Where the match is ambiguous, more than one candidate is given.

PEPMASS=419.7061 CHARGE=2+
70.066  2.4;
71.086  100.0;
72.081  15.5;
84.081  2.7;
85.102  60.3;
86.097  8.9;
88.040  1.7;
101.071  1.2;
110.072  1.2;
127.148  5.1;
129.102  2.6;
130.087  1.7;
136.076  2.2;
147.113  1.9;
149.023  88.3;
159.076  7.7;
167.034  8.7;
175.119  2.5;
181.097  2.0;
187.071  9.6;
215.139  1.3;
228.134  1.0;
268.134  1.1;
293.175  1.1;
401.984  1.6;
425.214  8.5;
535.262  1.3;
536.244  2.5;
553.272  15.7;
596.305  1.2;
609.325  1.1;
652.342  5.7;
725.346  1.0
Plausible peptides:
* DAVQSYR | 0.99
Modified residues: none
Calculated mass: 837.3981 Da
Source protein: Putative iron/lead transporter (NVIE_013460, A0A060HJ83)
Location: 152-158
Taxon: Nitrososphaera viennensis
Observed mass: 837.398 Da
Assigned peaks: 72.081 is imm(V), 88.040 is a1+, 101.071 is imm(Q), 136.076 is imm(Y), 159.076 is a2+, 175.119 is y1+, 187.071 is b2+, 425.214 is y3+, 535.262 is y4-H2O+, 536.244 is y4-NH3+, 553.272 is y4+, 652.342 is y5+

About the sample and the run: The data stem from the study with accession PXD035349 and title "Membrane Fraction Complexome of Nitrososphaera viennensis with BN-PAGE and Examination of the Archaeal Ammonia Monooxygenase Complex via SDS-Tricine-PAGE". This sample is of Nitrososphaera viennensis EN76 origin. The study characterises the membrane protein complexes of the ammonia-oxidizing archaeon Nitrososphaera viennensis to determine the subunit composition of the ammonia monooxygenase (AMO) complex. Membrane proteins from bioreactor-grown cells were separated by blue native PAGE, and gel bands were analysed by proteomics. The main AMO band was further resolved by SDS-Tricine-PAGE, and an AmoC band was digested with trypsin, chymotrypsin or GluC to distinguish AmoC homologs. Sample conditions: strain: EN76; material: membrane fraction; medium: freshwater medium with ammonium chloride and pyruvate; setting: continuous bioreactor culture; extract: n-dodecyl-beta-D-maltoside solubilised membrane proteins, gel bands. The protease here was trypsin. The spectra were recorded on Q Exactive HF. Fragment m/z values are singly charged equivalents where a charge could be assigned, and as recorded otherwise.